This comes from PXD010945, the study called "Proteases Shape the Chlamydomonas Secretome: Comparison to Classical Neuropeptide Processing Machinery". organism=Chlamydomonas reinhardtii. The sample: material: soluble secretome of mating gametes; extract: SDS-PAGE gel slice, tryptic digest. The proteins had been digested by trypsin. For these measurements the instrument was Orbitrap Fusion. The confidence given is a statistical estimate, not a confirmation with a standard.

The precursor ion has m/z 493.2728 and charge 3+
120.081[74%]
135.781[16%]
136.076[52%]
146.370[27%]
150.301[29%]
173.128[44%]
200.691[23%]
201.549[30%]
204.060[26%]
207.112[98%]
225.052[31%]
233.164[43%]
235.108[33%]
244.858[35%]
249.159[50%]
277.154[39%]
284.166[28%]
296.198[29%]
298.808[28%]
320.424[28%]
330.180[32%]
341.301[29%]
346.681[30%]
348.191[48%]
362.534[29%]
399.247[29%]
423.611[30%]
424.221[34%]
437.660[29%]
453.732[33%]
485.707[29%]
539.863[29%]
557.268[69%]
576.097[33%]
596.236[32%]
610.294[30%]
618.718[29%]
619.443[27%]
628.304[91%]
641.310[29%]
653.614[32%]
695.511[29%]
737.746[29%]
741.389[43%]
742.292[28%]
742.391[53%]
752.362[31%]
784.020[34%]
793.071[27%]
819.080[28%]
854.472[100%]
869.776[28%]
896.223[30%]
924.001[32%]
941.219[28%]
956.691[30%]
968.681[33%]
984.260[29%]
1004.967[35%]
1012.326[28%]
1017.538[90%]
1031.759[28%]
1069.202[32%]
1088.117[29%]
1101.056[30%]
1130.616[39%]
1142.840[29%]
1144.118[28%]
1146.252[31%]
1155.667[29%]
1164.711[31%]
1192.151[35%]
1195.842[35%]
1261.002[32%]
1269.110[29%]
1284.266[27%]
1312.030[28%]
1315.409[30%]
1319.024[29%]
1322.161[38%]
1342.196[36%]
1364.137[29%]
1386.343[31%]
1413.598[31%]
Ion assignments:
  557.27 y5
  628.30 y6 +A
  741.39 y7 +I
  854.47 y8 +L
  1017.54 y9 +Y
  1130.62 y10 +L
  348.19 b3 +LSF
  610.29 y6-H2O
  330.18 b3-H2O
  173.13 a2
  424.22 int. FLY
  120.08 imm. F
  136.08 imm. Y
Sequence: LSFLYLIAGHTDK (almost certain)
Modifications: none
Error: -0.7 ppm
Matched intensity: 25%
Backbone bonds with an ion: 6 of 12
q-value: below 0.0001
Protein match: Coatomer subunit alpha (CHLRE_13g565850v5, A0A2K3CZA0)
Species: Chlamydomonas reinhardtii
Residues the ladder does not order: L1-F3, G9-K13